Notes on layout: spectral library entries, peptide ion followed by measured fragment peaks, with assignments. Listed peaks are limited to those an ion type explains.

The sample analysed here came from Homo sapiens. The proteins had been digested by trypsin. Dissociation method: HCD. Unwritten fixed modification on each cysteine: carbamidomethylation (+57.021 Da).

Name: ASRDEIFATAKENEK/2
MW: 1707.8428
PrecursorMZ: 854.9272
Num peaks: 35
120.081 3 imm F
129.102 28 y1-H2O
147.113 9 y1
200.139 3 int AK
258.145 8 y2-H2O
276.156 11 y2
315.178 8 b3
373.173 7 y3-NH3
390.198 31 y3
430.204 13 b4
501.230 16 y4-H2O
519.240 28 y4
531.257 3 a5
559.249 16 b5
647.337 18 y5
660.333 15 b12(2+)
672.331 17 b6
717.355 17 b13(2+)
718.369 16 y6
781.876 22 b14(2+)
782.378 24 b14(2+)+i
845.925 52 precursor-H2O(2+)
846.421 100 precursor-NH3(2+)
862.441 12 a8
890.442 27 b8
963.492 3 a9
973.476 6 b9-H2O
991.490 20 b9
1034.524 9 a10
1037.520 9 y9
1044.503 3 b10-H2O
1062.521 27 b10
1190.613 32 b11
1319.661 16 b12
1433.709 3 b13
Probability correct: 0.99

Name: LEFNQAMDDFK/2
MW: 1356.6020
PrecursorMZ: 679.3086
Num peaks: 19
120.081 100 imm F
129.102 52 y1-H2O
130.087 12 y1-NH3
147.113 29 y1
215.139 96 a2
243.111 12 int NQ
243.134 54 b2
262.117 6 int FN
277.156 7 y2-NH3
294.181 53 y2
362.100 7 int MDD
409.210 9 y3
524.233 12 y4
655.277 30 y5
726.314 53 y6
836.362 9 y7-H2O
837.352 10 y7-NH3
968.417 13 y8
1115.493 34 y9
Probability correct: 0.99

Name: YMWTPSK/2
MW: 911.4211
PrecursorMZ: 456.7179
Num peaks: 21
70.066 25 imm P
74.061 7 imm T
84.081 21 imm K-NH3
104.053 9 imm M
129.103 20 y1-H2O
130.087 8 y1-NH3
136.076 94 imm Y
147.112 19 y1
159.092 21 imm W
185.092 3 int PS
234.144 11 y2
267.116 83 a2
288.134 2 int WT
295.112 8 b2
313.188 8 y3-H2O
318.127 2 int MW
331.197 100 y3
432.245 26 y4
600.314 10 y5-H2O
618.324 27 y5
749.361 7 y6
Probability correct: 0.99